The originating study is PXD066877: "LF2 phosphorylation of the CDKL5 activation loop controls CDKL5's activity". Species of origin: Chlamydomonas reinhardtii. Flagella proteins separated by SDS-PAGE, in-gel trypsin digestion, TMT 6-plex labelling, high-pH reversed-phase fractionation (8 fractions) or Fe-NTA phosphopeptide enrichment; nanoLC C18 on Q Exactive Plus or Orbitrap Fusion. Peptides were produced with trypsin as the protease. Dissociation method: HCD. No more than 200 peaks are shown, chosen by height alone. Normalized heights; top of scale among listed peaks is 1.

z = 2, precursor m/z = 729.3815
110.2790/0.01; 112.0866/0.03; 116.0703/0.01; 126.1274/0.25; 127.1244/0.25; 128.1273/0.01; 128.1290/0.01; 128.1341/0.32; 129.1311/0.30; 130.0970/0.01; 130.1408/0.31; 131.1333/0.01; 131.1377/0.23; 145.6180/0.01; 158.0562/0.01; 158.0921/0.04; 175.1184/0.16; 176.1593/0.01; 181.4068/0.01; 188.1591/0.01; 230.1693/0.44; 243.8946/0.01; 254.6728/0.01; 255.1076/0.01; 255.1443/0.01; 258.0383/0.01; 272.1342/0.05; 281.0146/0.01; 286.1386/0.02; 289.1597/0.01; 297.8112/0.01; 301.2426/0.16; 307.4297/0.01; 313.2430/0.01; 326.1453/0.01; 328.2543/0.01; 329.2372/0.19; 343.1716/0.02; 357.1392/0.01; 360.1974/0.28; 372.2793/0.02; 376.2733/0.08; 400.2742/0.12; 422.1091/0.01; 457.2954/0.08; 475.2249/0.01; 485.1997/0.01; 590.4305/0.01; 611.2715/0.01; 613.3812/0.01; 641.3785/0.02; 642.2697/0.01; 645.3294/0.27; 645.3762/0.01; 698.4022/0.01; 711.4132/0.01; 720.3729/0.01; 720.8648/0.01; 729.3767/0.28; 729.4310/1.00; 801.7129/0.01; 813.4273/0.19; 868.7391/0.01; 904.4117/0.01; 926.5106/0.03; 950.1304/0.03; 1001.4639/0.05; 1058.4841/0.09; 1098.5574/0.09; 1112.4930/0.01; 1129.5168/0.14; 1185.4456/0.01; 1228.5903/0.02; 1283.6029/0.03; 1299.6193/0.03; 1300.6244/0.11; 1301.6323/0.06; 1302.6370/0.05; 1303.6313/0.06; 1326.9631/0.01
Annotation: {"175.1184": "y1 +R", "289.1597": "y2 +N", "360.1974": "y3 +A", "475.2249": "y4 +D", "645.3294": "y6 +LG", "904.4117": "y9 +SGD", "1001.4639": "y10 +P", "1058.4841": "y11 +G", "1129.5168": "y12 +A", "329.2372": "b1 +[+229.1629]-V", "400.2742": "b2 +A", "457.2954": "b3 +G", "641.3785": "b5 +PS", "698.4022": "b6 +G", "813.4273": "b7 +D", "926.5106": "b8 +L", "1098.5574": "b10 +GD", "158.0921": "y1-NH3", "272.1342": "y2-NH3", "343.1716": "y3-NH3", "1112.4930": "y12-NH3", "301.2426": "a1", "372.2793": "a2", "613.3812": "a5", "720.3729": "precursor-H2O²⁺", "720.8648": "precursor-NH3²⁺", "729.3767": "precursor²⁺", "286.1386": "int. GDL", "357.1392": "int. PSGD", "112.0866": "Imm-R-NH3", "230.1693": "whole tag", "126.1274": "reporter ion", "127.1244": "reporter ion", "128.1273": "reporter ion", "128.1290": "reporter ion", "128.1341": "reporter ion", "129.1311": "reporter ion", "130.1408": "reporter ion", "131.1333": "reporter ion", "131.1377": "reporter ion"}
Hits:
- [+229.1629]-VAGPSGDLGDANR [confident]
Modifications: a TMT 6/10/11-plex tag on the N-terminus
Monoisotopic mass: 1456.7473 Da
Cleavages seen: 12 of 12
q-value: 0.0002
From protein: Uncharacterized protein (CHLRE_14g630200v5, A0A2K3CYM6)
Location: 308-320
Neutral mass: 1456.748 Da
Order not shown by the fragments: none